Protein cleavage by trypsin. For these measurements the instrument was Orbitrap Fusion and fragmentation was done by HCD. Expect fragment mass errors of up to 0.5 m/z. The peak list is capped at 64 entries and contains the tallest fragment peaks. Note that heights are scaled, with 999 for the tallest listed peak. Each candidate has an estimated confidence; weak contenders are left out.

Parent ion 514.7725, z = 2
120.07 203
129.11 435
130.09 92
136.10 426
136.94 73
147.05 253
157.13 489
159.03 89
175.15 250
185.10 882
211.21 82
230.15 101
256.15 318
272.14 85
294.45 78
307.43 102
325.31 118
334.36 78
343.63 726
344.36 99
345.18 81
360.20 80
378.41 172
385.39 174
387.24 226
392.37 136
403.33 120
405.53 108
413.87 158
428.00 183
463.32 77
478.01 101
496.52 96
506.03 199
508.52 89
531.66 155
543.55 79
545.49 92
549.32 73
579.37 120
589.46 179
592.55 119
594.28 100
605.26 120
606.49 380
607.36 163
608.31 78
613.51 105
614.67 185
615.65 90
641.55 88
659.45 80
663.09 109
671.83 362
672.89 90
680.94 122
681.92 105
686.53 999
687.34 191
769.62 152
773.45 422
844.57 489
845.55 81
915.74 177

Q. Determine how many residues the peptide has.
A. Residue count: 10.

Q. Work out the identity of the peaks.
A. y_1+ (175.15); y_3+ (403.33); y_5+ (589.46); y_6+ (686.53); y_7+ (773.45); y_8+ (844.57); y_9+ (915.74); b_2+ (185.10); b_3+ (256.15); y_3-H2O+ (385.39); b_4-H2O+ (325.31); a_2+ or y_1-H2O+ (157.13); y_6++ or b_4+ (343.63); precursor-H2O++ (506.03); y_6+ isotope (687.34); y_8+ isotope (845.55)

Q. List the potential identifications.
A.
#1 LAASPGEIDR - high

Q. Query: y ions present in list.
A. y1, y3, y5, y6, y7, y8 and y9.

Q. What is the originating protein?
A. Oxygen sensor histidine kinase NreB (KEC54_25600, A0AAX3WDS9), residues 311 to 320; the same sequence is also encoded elsewhere (other genes: 2).

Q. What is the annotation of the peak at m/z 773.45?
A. m/z 773.45 corresponds to y_7+, i.e. the last 7 residues (SPGEIDR), charge 1+.

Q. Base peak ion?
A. That peak, m/z 686.53, is y_6+: the last 6 residues (PGEIDR), charge 1+.